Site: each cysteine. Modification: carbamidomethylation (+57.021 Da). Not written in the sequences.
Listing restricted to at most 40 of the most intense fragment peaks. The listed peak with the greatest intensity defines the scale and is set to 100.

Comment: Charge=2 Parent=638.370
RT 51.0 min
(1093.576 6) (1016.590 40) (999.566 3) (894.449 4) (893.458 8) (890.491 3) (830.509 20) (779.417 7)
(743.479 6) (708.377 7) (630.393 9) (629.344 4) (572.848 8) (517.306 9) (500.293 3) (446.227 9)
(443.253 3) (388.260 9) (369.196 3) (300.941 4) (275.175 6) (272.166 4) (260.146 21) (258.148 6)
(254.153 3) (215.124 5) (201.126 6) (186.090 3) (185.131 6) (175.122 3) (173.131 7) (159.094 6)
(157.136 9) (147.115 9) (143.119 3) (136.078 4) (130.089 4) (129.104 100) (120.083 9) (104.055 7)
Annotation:
y1 +K 147.115
y2 +Q 275.175
y3 +L 388.260
y4 +E 517.306
y5 +I 630.393
y6 +L 743.479
y7 +S 830.509
y8 +W 1016.590
y9²⁺ +K 572.848
b2 +MK 260.146
b3 +W 446.227
y1-H2O 129.104
y1-NH3 130.089
y2-NH3 258.148
y8-NH3 999.566
int. SL-CO 173.131
int. SL 201.126
int. SLIE 443.253
int. WSLI 500.293
imm M 104.055
imm W 159.094
Ranking:
* MKWSLIELQK (90%)
* MKWSLLELQK (5%)
Chemical formula: C59H98N14O15S; Share of listed intensity explained: 75%; Bonds covered: 9 of 9; Observed mass: 1274.725 Da

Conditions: Recorded for this sample: material: bacterial cells; medium: meat simulation medium; time: exponential growth phase. Enzyme used for proteolysis: trypsin. Fragmentation: HCD; instrument: Q Exactive HF-X.